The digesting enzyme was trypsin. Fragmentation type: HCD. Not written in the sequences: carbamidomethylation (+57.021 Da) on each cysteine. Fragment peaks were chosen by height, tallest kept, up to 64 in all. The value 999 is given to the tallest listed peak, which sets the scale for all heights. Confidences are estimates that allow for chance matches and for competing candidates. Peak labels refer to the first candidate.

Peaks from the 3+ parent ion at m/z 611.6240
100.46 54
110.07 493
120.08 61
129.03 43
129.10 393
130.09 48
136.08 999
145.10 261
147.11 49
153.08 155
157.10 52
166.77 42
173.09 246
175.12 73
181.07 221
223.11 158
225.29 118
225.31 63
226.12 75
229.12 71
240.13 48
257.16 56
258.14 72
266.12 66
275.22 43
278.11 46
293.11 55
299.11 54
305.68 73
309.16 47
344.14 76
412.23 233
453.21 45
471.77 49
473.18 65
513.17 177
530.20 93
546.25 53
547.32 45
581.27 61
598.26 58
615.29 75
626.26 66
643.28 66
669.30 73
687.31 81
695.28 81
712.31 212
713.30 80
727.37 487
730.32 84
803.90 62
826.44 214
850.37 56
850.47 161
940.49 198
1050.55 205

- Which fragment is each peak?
  imm Y 136.08 | imm H 110.07 | y6 727.37 | y1-H2O 129.10 | y3 412.23 | b1 181.07 | y7 826.44 | b6-H2O 712.31 | y8 940.49 | a1 153.08 | b4 530.20 | b6 730.32 | b2 344.14 | a5 615.29 | y2-NH3 258.14 | b5 643.28 | internal HQ 266.12 | b3 473.18 | y2-H2O 257.16 | internal YE 293.11 | y1 147.11 | y1-NH3 130.09 | internal YN 278.11 | internal DSLH 453.21

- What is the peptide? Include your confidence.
  (+43.01)-HYEGLSYNVDSLHQK - 90%

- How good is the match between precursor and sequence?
  A theoretical m/z of 611.6236 puts the error at +0.7 ppm.

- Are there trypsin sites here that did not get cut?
  None were missed.

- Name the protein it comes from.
  Disintegrin and metalloproteinase domain-containing protein 10 (Adam10, O35598), residues 31 to 45.

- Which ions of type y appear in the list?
  y1, y3, y6, y7 and y8.